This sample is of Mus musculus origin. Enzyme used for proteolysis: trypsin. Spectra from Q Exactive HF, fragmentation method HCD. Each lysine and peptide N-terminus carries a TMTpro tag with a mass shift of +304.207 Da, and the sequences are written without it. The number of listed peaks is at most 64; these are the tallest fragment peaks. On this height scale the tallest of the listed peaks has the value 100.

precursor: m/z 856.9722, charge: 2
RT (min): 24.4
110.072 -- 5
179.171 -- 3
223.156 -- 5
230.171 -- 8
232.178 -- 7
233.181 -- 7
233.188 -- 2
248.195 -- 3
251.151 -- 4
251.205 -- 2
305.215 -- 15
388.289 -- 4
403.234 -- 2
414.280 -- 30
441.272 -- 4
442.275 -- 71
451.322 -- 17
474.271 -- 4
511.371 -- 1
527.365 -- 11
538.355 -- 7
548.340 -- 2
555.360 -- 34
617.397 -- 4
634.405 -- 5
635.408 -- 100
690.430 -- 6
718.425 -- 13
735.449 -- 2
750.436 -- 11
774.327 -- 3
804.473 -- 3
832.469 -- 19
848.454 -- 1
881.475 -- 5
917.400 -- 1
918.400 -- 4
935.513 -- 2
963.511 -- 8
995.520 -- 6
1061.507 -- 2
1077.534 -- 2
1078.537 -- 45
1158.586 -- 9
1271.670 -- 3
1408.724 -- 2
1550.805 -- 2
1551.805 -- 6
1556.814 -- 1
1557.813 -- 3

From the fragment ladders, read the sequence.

The neutral mass is 1711.930 Da for the 2+ precursor at m/z 856.9722.

The y series goes from the C-terminus, and its starting value is water plus a proton (19.018):
y1 451.322: +432.304 = K(+304.21)
y2 538.355: +87.033 = S
y3 635.408: +97.053 = P
y4 750.436: +115.028 = D
y5 881.475: +131.039 = M
y6 995.520: +114.045 = N
y7 1158.586: +163.066 = Y
y8 1271.670: +113.084 = L/I
Between the last y ion and the whole peptide (MH+): 441.27 = H with the terminal +304.21

b-ion series, N-terminus onward, starting at 1.007 (a proton):
b1 442.275: +441.268 = H with the terminal +304.21
b2 555.360: +113.085 = L/I
b3 718.425: +163.065 = Y
b4 832.469: +114.044 = N
b5 963.511: +131.042 = M
b6 1078.537: +115.026 = D
Last b ion to whole peptide (MH+, less water): 616.39 = an unread stretch

Match = HIYNMDPSK, mass (calc.) = 1711.921 Da. Caveat: nothing in these steps tells L from I.

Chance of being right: 99%
Peak labels: immonium H = 110.072, cleaved tag = 305.215, a1 = 414.280, b1 = 442.275, y1 = 451.322, a2 = 527.365, y2 = 538.355, b2 = 555.360, y3-H2O = 617.397, y3 = 635.408, a3 = 690.430, b3 = 718.425, y4 = 750.436, a4 = 804.473, b4 = 832.469, precursor-NH3++ = 848.454, y5 = 881.475, a5 = 935.513, b5 = 963.511, y6 = 995.520, b6-NH3 = 1061.507, b6 = 1078.537, y7 = 1158.586, y8 = 1271.670